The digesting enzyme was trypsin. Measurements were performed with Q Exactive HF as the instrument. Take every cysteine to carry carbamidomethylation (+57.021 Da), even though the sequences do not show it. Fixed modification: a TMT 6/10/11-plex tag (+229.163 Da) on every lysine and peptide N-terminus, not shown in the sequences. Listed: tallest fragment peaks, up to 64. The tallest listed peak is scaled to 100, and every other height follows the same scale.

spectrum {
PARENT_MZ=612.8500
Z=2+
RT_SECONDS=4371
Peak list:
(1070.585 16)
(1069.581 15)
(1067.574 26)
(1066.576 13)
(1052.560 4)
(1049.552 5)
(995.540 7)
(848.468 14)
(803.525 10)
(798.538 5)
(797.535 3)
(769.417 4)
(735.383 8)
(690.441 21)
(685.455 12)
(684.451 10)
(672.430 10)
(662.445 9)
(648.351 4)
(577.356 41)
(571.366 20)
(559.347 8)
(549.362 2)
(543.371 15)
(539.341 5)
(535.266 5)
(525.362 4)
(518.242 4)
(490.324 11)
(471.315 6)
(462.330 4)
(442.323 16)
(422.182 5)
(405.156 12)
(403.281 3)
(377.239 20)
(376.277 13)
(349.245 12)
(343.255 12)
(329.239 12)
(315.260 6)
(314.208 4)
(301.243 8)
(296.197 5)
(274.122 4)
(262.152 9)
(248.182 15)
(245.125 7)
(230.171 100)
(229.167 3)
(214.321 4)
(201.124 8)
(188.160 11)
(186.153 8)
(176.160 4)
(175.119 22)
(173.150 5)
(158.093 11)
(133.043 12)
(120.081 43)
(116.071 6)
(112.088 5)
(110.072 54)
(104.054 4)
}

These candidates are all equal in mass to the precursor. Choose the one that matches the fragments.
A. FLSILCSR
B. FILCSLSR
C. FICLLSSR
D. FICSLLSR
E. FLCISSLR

A fits best.

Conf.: fairly high, 90%
Annotation: 112.09 = imm(R-NH3); 120.08 = imm(F); 133.04 = imm(C(cam)); 158.09 = y1-NH3; 175.12 = y1; 230.17 = intact tag; 245.13 = y2-NH3; 262.15 = y2; 296.20 = internal-LSI-H2O; 314.21 = internal-LSI; 349.25 = a1; 377.24 = b1; 405.16 = y3-NH3; 422.18 = y3; 462.33 = a2; 490.32 = b2; 518.24 = y4-NH3; 535.27 = y4; 549.36 = a3; 559.35 = b3-H2O; 577.36 = b3; 648.35 = y5; 662.45 = a4; 672.43 = b4-H2O; 690.44 = b4; 735.38 = y6; 803.53 = b5; 848.47 = y7